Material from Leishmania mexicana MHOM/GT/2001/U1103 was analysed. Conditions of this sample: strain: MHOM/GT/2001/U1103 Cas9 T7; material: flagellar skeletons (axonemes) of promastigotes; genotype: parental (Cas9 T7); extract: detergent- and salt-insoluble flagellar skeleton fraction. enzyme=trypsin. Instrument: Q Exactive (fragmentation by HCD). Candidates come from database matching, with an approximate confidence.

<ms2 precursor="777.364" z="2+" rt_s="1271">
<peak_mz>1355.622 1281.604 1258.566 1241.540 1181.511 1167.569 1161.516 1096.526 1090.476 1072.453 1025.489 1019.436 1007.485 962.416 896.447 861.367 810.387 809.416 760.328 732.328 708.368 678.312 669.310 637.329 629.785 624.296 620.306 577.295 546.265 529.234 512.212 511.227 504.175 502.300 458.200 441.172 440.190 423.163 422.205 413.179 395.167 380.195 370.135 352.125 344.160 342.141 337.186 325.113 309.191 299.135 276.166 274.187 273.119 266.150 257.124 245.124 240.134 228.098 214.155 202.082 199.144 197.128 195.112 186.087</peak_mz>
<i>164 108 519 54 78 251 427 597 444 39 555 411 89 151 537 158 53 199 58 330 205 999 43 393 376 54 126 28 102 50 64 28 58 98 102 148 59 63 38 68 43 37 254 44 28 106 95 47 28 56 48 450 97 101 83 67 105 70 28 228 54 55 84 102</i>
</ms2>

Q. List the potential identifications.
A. SGGANAAESTAPTYTR (near certain)

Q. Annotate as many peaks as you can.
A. 276.17 -> y2 | 637.33 -> y5 | 708.37 -> y6 | 809.42 -> y7 | 896.45 -> y8 | 1025.49 -> y9 | 1096.53 -> y10 | 1167.57 -> y11 | 1281.60 -> y12 | 202.08 -> b3 | 273.12 -> b4 | 458.20 -> b6 | 529.23 -> b7 | 422.21 -> y3-NH3 | 620.31 -> y5-NH3 | 1007.49 -> y9-H2O | 370.14 -> b5-NH3 | 440.19 -> b6-H2O | 441.17 -> b6-NH3 | 511.23 -> b7-H2O | 512.21 -> b7-NH3 | 245.12 -> a4 | 186.09 -> int(GGA) | 257.12 -> int(ANA)
Probably mixed in: VVPPAAGTEGEQQDR, 2+, precursor 777.38. Ions: 199.14 -> b2 | 546.27 -> y4 | 732.33 -> y6 | 861.37 -> y7 | 962.42 -> y8 | 1019.44 -> y9 | 1090.48 -> y10 | 1161.52 -> y11 | 1258.57 -> y12 | 1355.62 -> y13